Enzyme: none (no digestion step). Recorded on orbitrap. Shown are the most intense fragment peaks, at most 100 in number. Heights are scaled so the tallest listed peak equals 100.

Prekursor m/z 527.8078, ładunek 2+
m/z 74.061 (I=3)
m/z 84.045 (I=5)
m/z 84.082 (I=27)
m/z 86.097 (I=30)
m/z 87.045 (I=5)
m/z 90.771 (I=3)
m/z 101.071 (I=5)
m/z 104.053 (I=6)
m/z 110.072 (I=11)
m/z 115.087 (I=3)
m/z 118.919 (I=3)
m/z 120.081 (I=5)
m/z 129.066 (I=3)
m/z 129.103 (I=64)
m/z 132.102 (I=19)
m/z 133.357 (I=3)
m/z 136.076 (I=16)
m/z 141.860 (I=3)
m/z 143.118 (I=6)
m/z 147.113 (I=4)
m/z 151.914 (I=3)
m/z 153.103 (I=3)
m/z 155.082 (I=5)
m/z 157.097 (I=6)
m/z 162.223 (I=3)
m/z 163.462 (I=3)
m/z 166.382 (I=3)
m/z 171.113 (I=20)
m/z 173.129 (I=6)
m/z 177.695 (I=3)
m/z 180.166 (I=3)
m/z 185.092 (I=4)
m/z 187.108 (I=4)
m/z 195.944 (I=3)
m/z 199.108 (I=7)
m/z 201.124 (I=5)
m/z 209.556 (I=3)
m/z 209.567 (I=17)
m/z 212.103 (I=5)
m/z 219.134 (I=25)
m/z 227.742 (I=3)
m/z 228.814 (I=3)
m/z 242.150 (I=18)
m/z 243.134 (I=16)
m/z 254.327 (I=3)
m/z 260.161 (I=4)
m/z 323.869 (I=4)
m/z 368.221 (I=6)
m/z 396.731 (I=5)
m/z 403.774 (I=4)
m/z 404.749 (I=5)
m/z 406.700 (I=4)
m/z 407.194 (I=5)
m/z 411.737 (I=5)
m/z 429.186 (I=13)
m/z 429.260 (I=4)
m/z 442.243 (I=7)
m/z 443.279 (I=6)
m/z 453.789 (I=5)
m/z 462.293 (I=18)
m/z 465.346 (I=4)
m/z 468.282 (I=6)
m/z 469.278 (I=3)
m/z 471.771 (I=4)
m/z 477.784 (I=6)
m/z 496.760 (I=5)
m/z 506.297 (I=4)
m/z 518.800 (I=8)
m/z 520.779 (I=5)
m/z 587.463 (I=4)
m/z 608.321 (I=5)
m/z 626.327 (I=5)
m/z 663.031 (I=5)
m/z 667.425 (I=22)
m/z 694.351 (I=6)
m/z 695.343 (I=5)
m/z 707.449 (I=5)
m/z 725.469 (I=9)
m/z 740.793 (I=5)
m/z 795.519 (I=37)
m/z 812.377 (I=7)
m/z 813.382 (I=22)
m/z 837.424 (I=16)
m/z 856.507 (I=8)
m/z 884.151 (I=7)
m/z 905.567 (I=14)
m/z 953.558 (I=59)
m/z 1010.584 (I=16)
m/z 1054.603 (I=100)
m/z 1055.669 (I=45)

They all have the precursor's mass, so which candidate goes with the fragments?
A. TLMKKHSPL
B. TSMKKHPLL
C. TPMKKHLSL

Candidate C.

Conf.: 0.99
Labelled peaks:
- 1054.603: parent
- 953.558: y8
- 86.097: immonium L/I
- 84.082: immonium K-17
- 219.134: y2
- 171.113: a2
- 132.102: y1
- 110.072: immonium H
- 725.469: y6
- 856.507: y7
- 518.800: parent-18^2
- 199.108: b2
- 468.282: y8-18^2
- 104.053: immonium M
- 201.124: y2-18
- 707.449: y6-18
- 469.278: y4
- 74.061: a1